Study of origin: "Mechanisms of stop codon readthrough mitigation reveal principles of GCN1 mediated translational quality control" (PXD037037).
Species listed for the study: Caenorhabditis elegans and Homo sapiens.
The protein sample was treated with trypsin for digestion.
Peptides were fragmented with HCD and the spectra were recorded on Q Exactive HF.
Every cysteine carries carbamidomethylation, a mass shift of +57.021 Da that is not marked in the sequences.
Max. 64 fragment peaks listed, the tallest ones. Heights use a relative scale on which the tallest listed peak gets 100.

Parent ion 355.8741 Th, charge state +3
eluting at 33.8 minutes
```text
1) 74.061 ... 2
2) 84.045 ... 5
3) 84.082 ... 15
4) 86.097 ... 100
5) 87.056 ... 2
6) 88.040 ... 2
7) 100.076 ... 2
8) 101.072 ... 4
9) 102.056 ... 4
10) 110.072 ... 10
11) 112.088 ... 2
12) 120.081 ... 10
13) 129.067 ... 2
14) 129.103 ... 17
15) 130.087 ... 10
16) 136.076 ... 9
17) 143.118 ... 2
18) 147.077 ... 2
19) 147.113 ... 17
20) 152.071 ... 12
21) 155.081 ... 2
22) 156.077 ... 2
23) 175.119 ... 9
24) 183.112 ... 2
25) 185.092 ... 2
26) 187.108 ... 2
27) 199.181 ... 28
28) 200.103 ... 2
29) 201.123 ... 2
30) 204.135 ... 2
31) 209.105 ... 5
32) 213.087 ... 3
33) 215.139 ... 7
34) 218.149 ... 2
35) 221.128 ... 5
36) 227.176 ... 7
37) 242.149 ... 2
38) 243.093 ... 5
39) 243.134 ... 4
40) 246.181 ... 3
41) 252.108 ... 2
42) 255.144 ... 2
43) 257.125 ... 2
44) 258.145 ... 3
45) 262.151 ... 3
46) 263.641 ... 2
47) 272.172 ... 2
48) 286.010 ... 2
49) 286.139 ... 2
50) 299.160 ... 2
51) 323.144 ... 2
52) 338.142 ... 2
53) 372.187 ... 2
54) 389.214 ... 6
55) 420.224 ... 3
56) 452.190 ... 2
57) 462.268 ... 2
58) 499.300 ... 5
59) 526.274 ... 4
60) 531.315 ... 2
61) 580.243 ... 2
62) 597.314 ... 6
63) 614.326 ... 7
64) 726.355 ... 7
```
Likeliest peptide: LLIEAHNQK (99%)
Calculated mass: 1064.5978 Da; Mass error: +2.5 ppm; Explained intensity: 69%; Backbone bonds with an ion: 6 of 8; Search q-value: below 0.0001; Source protein: Elongator complex protein 3 (elpc-3, Q23651); Location: 21-29; Species: Caenorhabditis elegans; Residues the ladder does not order: N7-Q8
Ions assigned: 74.061 -> y1^2 | 84.045 -> imm E-H2O | 84.082 -> imm K-NH3 | 86.097 -> imm L/I | 87.056 -> imm N | 101.072 -> imm Q | 102.056 -> imm E | 110.072 -> imm H | 129.103 -> y1-H2O | 130.087 -> y1-NH3 | 147.113 -> y1 | 199.181 -> a2 | 209.105 -> int(AH) | 215.139 -> int(IE-CO) | 227.176 -> b2 | 243.134 -> int(IE) | 252.108 -> int(HN) | 258.145 -> y2-NH3 | 263.641 -> y4^2 | 299.160 -> y5^2 | 372.187 -> y3-NH3 | 389.214 -> y3 | 420.224 -> y7^2 | 452.190 -> int(EAHN) | 526.274 -> y4 | 597.314 -> y5 | 726.355 -> y6